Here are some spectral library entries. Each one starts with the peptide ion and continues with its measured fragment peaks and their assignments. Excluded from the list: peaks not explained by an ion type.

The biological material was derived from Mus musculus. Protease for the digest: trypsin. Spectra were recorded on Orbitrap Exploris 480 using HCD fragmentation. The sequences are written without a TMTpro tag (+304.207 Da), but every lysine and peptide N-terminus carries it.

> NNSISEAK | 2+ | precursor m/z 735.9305
305.216 999 whole tag
419.260 276 b1
451.323 580 y1
522.360 453 y2
533.304 273 b2
592.344 138 a3
620.336 599 b3
651.406 151 y3
705.426 286 a4
715.411 113 b4-H2O
727.418 276 precursor-NH3++
733.422 454 b4
738.436 660 y4
820.453 386 b5
851.525 143 y5
938.557 152 y6
949.498 414 b6
1020.536 332 b7
1052.604 170 y7
Probability: 99%

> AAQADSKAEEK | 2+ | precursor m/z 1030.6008
305.216 664 whole tag
376.254 895 b1
447.292 339 b2
451.322 445 y1
575.350 600 b3
580.367 418 y2
646.387 330 b4
709.409 391 y3
761.416 999 b5
780.446 471 y4
1022.096 455 precursor-NH3++
1280.752 475 b7
1299.786 345 y6
1485.854 257 y8
1609.888 318 b10
Probability: 99%